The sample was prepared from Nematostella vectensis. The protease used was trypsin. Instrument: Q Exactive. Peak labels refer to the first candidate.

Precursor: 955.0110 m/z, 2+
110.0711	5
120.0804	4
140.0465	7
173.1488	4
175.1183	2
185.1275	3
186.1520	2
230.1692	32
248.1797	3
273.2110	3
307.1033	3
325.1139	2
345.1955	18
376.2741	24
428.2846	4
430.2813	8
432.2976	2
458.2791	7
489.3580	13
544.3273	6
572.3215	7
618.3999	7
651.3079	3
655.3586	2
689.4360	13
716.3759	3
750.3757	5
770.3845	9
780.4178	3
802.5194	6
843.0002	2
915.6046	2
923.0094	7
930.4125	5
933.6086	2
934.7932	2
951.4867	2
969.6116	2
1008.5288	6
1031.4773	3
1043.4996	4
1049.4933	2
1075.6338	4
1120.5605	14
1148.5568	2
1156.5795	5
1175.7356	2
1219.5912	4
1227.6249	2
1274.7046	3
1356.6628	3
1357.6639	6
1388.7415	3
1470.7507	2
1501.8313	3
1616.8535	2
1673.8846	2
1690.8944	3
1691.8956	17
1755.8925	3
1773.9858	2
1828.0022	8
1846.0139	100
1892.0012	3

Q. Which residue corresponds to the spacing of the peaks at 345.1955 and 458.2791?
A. Difference 113.0836, in line with leucine or isoleucine (L/I) (residue mass 113.0841).

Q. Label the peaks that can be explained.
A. 376.2741 = y1 +K[+229.1629], 489.3580 = y2 +I, 618.3999 = y3 +E, 689.4360 = y4 +A, 802.5194 = y5 +I, 915.6046 = y6 +I, 1075.6338 = y7 +C[+57.0215], 345.1955 = b1 +[+229.1629]-D, 458.2791 = b2 +L, 572.3215 = b3 +N, 655.3586 = b4-CH4SO, 770.3845 = b5-CH4SO, 930.4125 = b6-CH4SO, 1043.4996 = b7-CH4SO, 1156.5795 = b8-CH4SO, 1227.6249 = b9-CH4SO, 1356.6628 = b10-CH4SO, 430.2813 = a2, 544.3273 = a3, 923.0094 = precursor-CH4SO++, 230.1692 = intact tag

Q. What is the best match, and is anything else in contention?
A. [+229.1629]-DLNM[+15.9949]DC[+57.0215]IIAEIK[+229.1629] (almost certain, 99%)

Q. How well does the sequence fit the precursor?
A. Theory gives m/z 955.0124; the error is then -1.5 ppm.

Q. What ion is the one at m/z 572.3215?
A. The identity of the m/z 572.3215 peak is b3: the first 3 residues (DLN), charge 1+.